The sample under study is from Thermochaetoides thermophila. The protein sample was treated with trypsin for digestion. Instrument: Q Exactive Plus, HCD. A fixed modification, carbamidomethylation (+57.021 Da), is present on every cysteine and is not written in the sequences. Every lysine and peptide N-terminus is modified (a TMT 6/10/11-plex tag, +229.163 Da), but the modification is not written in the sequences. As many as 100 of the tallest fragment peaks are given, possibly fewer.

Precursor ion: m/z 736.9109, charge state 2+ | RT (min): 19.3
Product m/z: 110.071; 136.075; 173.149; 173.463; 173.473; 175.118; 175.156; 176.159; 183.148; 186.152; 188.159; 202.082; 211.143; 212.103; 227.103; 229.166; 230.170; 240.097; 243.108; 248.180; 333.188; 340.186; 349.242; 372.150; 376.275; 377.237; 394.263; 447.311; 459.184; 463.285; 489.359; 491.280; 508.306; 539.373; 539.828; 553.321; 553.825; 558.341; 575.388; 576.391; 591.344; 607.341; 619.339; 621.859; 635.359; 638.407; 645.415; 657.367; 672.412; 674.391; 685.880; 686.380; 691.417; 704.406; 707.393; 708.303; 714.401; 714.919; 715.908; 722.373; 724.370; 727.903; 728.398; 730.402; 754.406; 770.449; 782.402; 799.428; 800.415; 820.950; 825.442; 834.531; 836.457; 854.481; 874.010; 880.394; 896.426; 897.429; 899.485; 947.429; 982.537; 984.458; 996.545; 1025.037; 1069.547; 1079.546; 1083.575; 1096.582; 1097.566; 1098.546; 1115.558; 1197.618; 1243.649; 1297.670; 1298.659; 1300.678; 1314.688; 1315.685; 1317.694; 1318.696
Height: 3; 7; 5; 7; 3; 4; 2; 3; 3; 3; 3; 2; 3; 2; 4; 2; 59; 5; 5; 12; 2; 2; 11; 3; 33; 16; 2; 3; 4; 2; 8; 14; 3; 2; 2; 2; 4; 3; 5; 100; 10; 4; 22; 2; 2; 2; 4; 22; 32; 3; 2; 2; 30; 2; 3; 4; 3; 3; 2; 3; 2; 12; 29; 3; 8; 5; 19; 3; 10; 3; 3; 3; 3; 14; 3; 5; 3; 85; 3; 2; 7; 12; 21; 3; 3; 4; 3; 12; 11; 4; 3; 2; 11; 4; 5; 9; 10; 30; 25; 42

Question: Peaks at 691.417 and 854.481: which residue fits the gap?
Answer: The residue matching the gap of 163.064 is tyrosine (Y), residue mass 163.063.

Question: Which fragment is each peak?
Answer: 376.275 -> y1 +K, 489.359 -> y2 +I, 576.391 -> y3 +S, 691.417 -> y4 +N(deam), 854.481 -> y5 +Y, 982.537 -> y6 +Q, 1096.582 -> y7 +N, 377.237 -> b1 +F, 491.280 -> b2 +N, 619.339 -> b3 +Q, 782.402 -> b4 +Y, 897.429 -> b5 +N(deam), 984.458 -> b6 +S, 674.391 -> y4-NH3, 880.394 -> b5-NH3, 349.242 -> a1, 463.285 -> a2, 591.344 -> a3, 754.406 -> a4, 727.903 -> prec-H2O(2+), 728.398 -> prec-NH3(2+), 243.108 -> int(NQ), 136.075 -> Y immonium, 230.170 -> intact tag

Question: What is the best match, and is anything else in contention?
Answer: FNQYN(deam)SIK
Confidence: 0.99

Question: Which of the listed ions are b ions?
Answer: b1, b2, b3, b4, b5 and b6.

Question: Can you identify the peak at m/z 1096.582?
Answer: It is y7 at m/z 1096.582: the last 7 residues (NQYNSIK), charge 1+.

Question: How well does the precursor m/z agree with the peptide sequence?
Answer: The error is -0.3 ppm, given a calculated m/z of 736.9111.

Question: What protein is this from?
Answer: V-type proton ATPase subunit C (CTHT_0059350, G0SEQ7, Chaetomium thermophilum), residues 140 to 147.